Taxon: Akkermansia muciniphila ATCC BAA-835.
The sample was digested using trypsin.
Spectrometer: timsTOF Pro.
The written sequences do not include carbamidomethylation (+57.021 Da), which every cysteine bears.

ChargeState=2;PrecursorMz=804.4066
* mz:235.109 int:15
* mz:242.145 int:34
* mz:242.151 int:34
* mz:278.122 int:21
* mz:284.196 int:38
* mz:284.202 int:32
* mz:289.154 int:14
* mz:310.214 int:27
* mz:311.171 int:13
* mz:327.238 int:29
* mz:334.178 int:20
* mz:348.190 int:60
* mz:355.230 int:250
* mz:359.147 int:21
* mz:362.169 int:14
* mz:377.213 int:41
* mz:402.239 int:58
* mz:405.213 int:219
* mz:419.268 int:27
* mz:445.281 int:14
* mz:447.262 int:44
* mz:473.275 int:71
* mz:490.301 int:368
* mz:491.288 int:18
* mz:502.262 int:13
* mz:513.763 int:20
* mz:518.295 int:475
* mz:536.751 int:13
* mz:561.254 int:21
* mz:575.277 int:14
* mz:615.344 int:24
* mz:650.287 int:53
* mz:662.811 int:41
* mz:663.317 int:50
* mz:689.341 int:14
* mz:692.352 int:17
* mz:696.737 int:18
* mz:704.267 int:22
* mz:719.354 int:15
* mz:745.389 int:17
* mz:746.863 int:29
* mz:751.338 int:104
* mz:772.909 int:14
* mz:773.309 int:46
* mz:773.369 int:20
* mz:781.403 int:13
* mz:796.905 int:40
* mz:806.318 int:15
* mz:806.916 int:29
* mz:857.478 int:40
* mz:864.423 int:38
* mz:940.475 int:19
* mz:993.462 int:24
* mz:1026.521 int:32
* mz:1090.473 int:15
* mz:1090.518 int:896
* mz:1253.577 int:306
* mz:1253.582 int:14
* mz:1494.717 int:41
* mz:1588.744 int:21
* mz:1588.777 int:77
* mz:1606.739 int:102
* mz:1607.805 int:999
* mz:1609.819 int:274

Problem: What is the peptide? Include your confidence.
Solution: LGIAYPEITEM[Oxidation]QAR (very high)

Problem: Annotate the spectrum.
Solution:
650.287 → y5
751.338 → y6
864.423 → y7
993.462 → y8
1090.518 → y9
1253.582 → y10
662.811 → y11(2+)
719.354 → y12(2+)
1494.717 → y13
284.196 → b3
355.230 → b4
518.295 → b5
615.344 → b6
857.478 → b8
1026.521 → y9-CH4SO
536.751 → y9-H2O(2+)
327.238 → a4
490.301 → a5
1607.805 → precursor
242.151 → GIA internal
348.190 → IAY internal
405.213 → GIAY internal
663.317 → y11(2+) 13C

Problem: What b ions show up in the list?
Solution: b3, b4, b5, b6 and b8.